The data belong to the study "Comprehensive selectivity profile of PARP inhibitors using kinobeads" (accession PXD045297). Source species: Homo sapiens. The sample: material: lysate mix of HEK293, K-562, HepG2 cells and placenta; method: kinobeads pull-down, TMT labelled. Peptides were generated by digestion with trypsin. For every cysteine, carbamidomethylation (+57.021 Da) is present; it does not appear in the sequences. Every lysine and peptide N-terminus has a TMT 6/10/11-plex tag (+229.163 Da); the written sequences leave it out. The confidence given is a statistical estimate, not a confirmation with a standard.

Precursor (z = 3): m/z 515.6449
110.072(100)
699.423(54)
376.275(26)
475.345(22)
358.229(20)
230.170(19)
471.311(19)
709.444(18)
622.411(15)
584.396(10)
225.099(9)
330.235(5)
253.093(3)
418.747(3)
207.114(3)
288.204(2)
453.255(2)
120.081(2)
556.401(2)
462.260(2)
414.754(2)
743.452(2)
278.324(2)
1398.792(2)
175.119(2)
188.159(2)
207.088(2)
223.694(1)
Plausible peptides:
- QLLDHSFVK (confidence 99%)
Modified residues: only the fixed ones; Molecular formula: C66[13C]8H119N15[15N]2O18; Precursor error: +0.0 ppm; Backbone bonds with an ion: 8 of 8; Peptide ends: one end was not made by the enzyme
Ions assigned: immonium H (110.072), b4 (699.423), y1 (376.275), y2 (475.345), b1 (358.229), whole tag (230.170), b2 (471.311), y4 (709.444), y3 (622.411), b3 (584.396), internal-HS (225.099), a1 (330.235), internal-DH (253.093), b5++ (418.747), b6-H2O++ (453.255), immonium F (120.081), a3 (556.401), b6++ (462.260), y5-H2O++ (414.754), internal-HS-H2O (207.088)